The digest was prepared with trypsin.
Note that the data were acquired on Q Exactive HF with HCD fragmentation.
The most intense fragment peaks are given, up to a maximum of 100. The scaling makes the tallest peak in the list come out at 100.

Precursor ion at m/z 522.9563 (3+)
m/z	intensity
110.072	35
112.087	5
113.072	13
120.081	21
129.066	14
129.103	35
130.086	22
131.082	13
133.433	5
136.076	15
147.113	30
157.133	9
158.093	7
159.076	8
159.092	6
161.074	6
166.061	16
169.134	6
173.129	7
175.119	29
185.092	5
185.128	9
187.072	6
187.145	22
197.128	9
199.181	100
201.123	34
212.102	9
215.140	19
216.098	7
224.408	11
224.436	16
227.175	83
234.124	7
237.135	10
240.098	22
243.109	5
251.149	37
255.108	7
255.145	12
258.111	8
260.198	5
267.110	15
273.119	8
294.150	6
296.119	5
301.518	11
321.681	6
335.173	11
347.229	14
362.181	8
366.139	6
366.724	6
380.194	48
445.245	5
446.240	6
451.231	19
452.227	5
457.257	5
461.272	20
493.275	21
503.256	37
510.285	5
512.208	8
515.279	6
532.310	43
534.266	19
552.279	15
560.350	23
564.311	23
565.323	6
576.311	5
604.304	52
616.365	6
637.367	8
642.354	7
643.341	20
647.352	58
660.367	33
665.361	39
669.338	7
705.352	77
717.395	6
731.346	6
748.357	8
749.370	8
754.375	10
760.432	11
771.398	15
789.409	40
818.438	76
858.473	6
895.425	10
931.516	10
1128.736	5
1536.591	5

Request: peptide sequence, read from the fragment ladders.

For the precursor at m/z 522.9563 in charge state 3+, the neutral mass is 1565.847 Da.

y ions: C-terminus first, starting mass water plus a proton (19.018):
y1 147.113: +128.095 = K
y2 260.198: +113.085 = L/I
y3 347.229: +87.031 = S
y4 461.272: +114.043 = N
y5 532.310: +71.038 = A
y6 660.367: +128.057 = Q
y7 789.409: +129.042 = E
Beyond the last y ion, up to the whole peptide (MH+): 777.45 = a gap, left open

b ladder, read from the N-terminal end, beginning with a proton (1.007):
b2 251.149: +250.142 = a mass that would fit H + L/I
b3 380.194: +129.045 = E
b4 493.275: +113.081 = L/I
b5 564.311: +71.036 = A
b6 665.361: +101.050 = T

The complement of y 789.409 lies 113.09 from b 665.361: L/I

Reading, N- to C-terminus: (250.142 Da)ELATLEQANSLK (unresolved stretches are given as masses). I and L are not distinguished.

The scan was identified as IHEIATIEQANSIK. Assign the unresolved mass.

IH accounts for the 250.142 gap (calc. 250.143).
Total: 1565.841 Da calculated, 1565.847 Da from the precursor.

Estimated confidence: 99%
Peak annotations:
ion	m/z
imm. H	110.072
y1-H2O	129.103
y1-NH3	130.086
y1	147.113
b2	251.149
internal ANS-H2O	255.108
y2	260.198
internal ANS	273.119
y6-H2O 2+	321.681
y3	347.229
b3-H2O	362.181
b3	380.194
b8-H2O 2+	445.245
internal HEIA	451.231
y4	461.272
b4	493.275
y5-NH3	515.279
y5	532.310
b5	564.311
a6	637.367
y6-H2O	642.354
y6-NH3	643.341
b6-H2O	647.352
y6	660.367
b6	665.361
b7-H2O	760.432
y7-H2O	771.398
y7	789.409
Probably co-isolated: LLLTTGSSPR (2+), giving y1 175.119, b2 227.175, y5 503.256, y6 604.304, y7 705.352, y8 818.438, y9 931.516